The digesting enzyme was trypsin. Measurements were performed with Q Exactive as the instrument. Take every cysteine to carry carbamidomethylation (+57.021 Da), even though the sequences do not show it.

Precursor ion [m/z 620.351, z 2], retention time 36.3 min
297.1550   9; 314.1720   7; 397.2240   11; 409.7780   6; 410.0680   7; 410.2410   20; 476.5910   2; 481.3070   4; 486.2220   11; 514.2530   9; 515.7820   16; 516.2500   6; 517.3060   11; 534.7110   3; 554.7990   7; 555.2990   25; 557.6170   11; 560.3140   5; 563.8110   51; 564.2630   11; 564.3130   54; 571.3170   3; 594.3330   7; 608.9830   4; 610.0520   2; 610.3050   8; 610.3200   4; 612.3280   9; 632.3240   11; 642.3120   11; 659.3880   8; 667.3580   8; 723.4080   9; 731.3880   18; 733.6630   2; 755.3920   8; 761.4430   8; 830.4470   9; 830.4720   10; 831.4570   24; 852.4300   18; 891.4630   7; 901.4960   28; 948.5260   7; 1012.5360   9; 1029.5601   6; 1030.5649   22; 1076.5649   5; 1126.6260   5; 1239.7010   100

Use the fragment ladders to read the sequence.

The precursor appears at m/z 620.351 with charge 2+; its neutral mass is 1238.687 Da.

y ladder (C-terminus first), start = water + proton (19.018):
y? 517.3060: +498.2882 = a gap of unknown composition
y? 632.3240: +115.0180 = D
y? 731.3880: +99.0640 = V
y? 830.4720: +99.0840 = V
y? 901.4960: +71.0240 = A
y? 1029.5601: +128.0641 = Q
y? 1126.6260: +97.0659 = P
Interval from the last y ion to the full peptide (MH+): 113.07 = L/I

b ions read from the N-terminal end; the starting point is a proton (1.007):
b? 410.2410: +409.2337 = a gap of unknown composition
b? 723.4080: +313.1670 = a gap of unknown composition
From the final b ion to the whole peptide (MH+ minus water): 498.28 = a gap of unknown composition

Result: LPQAVVD[498.2882 Da], incomplete where a mass is shown. Mass does not tell L from I, so L stands for either.

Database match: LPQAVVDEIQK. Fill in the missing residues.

EIQK weighs 498.280, for the gap of 498.2882.
Calculated mass 1238.687 Da; observed 1238.687 Da.

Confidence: very high, 99%
Fragment matches: 297.1550 = PQA internal; 314.1720 = VVD internal; 410.2410 = b4; 486.2220 = DEIQ internal; 517.3060 = y4; 554.7990 = y10-H2O 2+; 555.2990 = y10-NH3 2+; 563.8110 = y10 2+; 564.3130 = y10 2+ M+1; 610.3200 = PQAVVD internal; 632.3240 = y5; 723.4080 = b7; 731.3880 = y6; 830.4720 = y7; 852.4300 = b8; 901.4960 = y8; 1012.5360 = y9-NH3; 1029.5601 = y9; 1076.5649 = b10-NH3; 1126.6260 = y10; 1239.7010 = parent